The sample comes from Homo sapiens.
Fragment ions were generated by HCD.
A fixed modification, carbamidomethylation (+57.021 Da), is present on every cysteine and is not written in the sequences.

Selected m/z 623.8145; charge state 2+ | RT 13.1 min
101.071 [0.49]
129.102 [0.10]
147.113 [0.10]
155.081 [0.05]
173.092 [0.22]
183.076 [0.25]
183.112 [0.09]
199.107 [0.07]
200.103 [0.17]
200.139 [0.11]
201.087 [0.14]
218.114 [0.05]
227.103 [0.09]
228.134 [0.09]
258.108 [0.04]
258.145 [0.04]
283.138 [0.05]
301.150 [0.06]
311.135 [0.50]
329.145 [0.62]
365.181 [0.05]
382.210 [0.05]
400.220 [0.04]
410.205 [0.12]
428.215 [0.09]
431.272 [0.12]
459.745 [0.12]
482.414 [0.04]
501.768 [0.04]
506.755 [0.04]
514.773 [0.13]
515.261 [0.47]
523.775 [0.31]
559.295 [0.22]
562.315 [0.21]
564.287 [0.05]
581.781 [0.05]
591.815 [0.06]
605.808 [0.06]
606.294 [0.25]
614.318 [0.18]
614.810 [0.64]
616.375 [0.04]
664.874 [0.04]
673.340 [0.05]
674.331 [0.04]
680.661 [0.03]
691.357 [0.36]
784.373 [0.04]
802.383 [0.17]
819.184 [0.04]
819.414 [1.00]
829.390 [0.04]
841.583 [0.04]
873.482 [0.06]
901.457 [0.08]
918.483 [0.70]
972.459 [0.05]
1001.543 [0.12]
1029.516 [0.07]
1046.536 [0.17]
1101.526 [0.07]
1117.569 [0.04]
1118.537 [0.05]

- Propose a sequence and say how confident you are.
  - EAQVQEMRQK [0.99]

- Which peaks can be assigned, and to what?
  101.071 = immonium Q | 129.102 = y1-H2O | 147.113 = y1 | 173.092 = a2 | 183.076 = b2-H2O | 200.103 = internal AQ | 200.139 = internal QV-CO | 201.087 = b2 | 228.134 = internal QV | 258.108 = internal QE | 258.145 = y2-NH3 | 301.150 = a3 | 311.135 = b3-H2O | 329.145 = b3 | 400.220 = a4 | 410.205 = y6²⁺ | 428.215 = b4 | 431.272 = y3 | 459.745 = y7²⁺ | 514.773 = y8-H2O²⁺ | 515.261 = y8-NH3²⁺ | 523.775 = y8²⁺ | 559.295 = y9²⁺ | 562.315 = y4 | 614.810 = p-H2O²⁺ | 673.340 = y5-H2O | 674.331 = y5-NH3 | 691.357 = y5 | 802.383 = y6-NH3 | 819.414 = y6 | 901.457 = y7-NH3 | 918.483 = y7 | 972.459 = b8 | 1029.516 = y8-NH3 | 1046.536 = y8 | 1117.569 = y9

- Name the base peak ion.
  Assignment for m/z 819.414: y6, i.e. the last 6 residues (QEMRQK), charge 1+.